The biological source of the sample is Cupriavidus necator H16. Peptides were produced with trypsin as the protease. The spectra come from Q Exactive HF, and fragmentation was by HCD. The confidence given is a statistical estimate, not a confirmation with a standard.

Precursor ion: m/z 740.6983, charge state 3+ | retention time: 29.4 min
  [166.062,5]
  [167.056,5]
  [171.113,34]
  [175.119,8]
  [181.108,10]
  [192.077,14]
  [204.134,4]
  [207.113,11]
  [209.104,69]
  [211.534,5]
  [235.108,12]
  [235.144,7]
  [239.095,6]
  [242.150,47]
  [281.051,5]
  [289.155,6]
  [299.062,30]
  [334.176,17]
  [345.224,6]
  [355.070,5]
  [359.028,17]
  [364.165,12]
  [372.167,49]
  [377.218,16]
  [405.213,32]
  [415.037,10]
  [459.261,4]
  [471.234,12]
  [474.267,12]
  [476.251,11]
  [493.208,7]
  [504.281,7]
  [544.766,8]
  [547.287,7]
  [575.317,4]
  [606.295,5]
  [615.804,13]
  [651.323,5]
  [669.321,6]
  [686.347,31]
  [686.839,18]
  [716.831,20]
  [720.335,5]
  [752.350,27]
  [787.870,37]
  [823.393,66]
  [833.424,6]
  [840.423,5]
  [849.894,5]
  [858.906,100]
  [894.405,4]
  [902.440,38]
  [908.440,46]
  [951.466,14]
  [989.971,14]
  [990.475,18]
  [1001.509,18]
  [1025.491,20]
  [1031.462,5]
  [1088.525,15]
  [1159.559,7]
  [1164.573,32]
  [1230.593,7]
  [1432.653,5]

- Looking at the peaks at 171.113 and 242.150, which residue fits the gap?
  The two peaks differ by 71.037; this matches alanine (A), residue mass 71.037.

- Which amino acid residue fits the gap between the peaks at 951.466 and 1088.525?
  The spacing of 137.059 matches histidine (H), whose residue mass is 137.059.

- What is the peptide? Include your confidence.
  {"AVAYVAAAASDAAHQHPDEAVR": "99%"}

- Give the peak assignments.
  - 171.113: b2
- 175.119: y1
- 181.108: internal-AH-CO
- 207.113: internal-AY-CO
- 209.104: internal-AH
- 235.108: internal-AY
- 242.150: b3
- 334.176: internal-VAY
- 345.224: y3
- 377.218: a4
- 405.213: b4
- 474.267: y4
- 504.281: b5
- 544.766: y9^2+
- 575.317: b6
- 615.804: y11^2+
- 669.321: y6-NH3
- 686.347: y6
- 716.831: y13^2+
- 752.350: y14^2+
- 787.870: y15^2+
- 849.894: y17-H2O^2+
- 858.906: y17^2+
- 908.440: y18^2+
- 951.466: y8
- 989.971: y19^2+
- 990.475: y19^2+ 13C
- 1025.491: y20^2+
- 1088.525: y9
- 1159.559: y10
- 1230.593: y11
- 1432.653: y13

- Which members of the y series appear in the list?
  y1, y3, y4, y6, y8, y9, y10, y11, y13, y14, y15, y17, y18, y19 and y20.